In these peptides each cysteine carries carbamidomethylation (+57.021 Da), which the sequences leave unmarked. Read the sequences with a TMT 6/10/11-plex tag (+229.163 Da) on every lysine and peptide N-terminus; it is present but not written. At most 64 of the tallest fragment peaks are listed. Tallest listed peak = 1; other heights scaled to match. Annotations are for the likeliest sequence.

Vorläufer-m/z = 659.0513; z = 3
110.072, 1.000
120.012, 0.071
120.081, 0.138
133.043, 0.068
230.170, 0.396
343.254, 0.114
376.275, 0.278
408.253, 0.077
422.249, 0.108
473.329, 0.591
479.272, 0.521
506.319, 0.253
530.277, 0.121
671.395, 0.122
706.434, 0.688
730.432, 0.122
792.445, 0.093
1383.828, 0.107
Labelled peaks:
110.072  imm. H
230.170  tag ion
343.254  b1
376.275  y1
422.249  b5++
473.329  y2
479.272  b6++
506.319  b2
706.434  b4
792.445  y5
Assignment: LYISHNLLTSMPK
P(correct): 99%
Modifications: only the fixed ones
Chemical formula: C85[13C]8H153N19[15N]2O23S
Explained intensity: 83%
Bonds covered: 8 of 12
Protein: Biglycan a isoform X1 (bgna, A0AC58G6Q8)
Residues: 144-156
Species: Danio rerio
Neutral mass: 1974.132 Da

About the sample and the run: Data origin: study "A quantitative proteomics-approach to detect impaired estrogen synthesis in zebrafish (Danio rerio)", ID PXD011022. Sample organism: Danio rerio. Recorded for this sample: material: testis; time: 21 days exposure. Digestion protease: trypsin. Acquisition instrument: Q Exactive.